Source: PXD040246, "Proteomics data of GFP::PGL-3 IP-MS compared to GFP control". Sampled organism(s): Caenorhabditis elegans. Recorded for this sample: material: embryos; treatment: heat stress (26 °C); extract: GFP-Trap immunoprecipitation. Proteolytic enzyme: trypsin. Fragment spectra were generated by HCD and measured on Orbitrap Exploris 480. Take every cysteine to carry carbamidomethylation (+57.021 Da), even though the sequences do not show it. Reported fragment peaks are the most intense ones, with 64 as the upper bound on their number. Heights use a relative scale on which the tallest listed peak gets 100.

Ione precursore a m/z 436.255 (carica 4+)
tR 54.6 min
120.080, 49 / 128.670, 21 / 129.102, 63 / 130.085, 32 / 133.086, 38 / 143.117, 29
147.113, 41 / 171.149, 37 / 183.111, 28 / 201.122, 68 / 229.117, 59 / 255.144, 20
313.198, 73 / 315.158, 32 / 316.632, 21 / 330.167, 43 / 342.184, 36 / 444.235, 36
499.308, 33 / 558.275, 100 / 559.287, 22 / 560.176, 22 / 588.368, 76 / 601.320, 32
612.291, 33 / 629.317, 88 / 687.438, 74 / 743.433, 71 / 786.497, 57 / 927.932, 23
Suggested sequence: RGVMNAVEVVVAELKK (very high)
Backbone bonds with an ion: 8 of 15
From protein: Chaperonin homolog Hsp-60, mitochondrial (hsp-60, P50140)
Position in protein: 133-148
Protein's organism: Caenorhabditis elegans
Matched peaks:
120.080, 49 = n/a / 128.670, 21 = n/a / 129.102, 63 = y(1)-H2O / 130.085, 32 = y(1)-NH3 / 133.086, 38 = n/a / 143.117, 29 = n/a
147.113, 41 = y(1) / 171.149, 37 = n/a / 183.111, 28 = n/a / 201.122, 68 = int. VE-CO / 229.117, 59 = int. VE / 255.144, 20 = n/a
313.198, 73 = b(3) / 315.158, 32 = b(6)^2 / 316.632, 21 = n/a / 330.167, 43 = n/a / 342.184, 36 = n/a / 444.235, 36 = b(4)
499.308, 33 = y(9)-NH3^2 / 558.275, 100 = b(5) / 559.287, 22 = n/a / 560.176, 22 = n/a / 588.368, 76 = y(5) / 601.320, 32 = a(6)
612.291, 33 = b(6)-NH3 / 629.317, 88 = b(6) / 687.438, 74 = y(6) / 743.433, 71 = n/a / 786.497, 57 = y(7) / 927.932, 23 = n/a